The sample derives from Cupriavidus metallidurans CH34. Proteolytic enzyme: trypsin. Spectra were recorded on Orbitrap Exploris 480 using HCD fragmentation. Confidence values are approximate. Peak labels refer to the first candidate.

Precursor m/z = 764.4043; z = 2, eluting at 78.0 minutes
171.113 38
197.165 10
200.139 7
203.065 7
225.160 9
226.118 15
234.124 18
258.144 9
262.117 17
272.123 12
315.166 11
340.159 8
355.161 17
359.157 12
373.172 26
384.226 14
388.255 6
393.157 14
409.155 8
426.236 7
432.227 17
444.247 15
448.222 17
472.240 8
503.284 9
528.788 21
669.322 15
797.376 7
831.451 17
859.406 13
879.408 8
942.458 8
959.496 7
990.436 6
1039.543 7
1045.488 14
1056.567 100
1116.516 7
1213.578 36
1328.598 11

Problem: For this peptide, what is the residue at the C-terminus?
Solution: K, that is, lysine.

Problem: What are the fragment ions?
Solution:
388.255  y3 +QIK
503.284  y4 +D
831.451  y7 +NTL
1056.567  y9 +PQ
528.788  y9++
171.113  b2 +GL
258.144  b3 +S
373.172  b4 +D
472.240  b5 +V
1039.543  y9-NH3
355.161  b4-H2O
444.247  a5
203.065  internal SD
226.118  internal PQ
340.159  internal PQN
669.322  internal PQNTLD

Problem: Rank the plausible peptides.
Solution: GLSDVPQNTLDQIK, probability 99%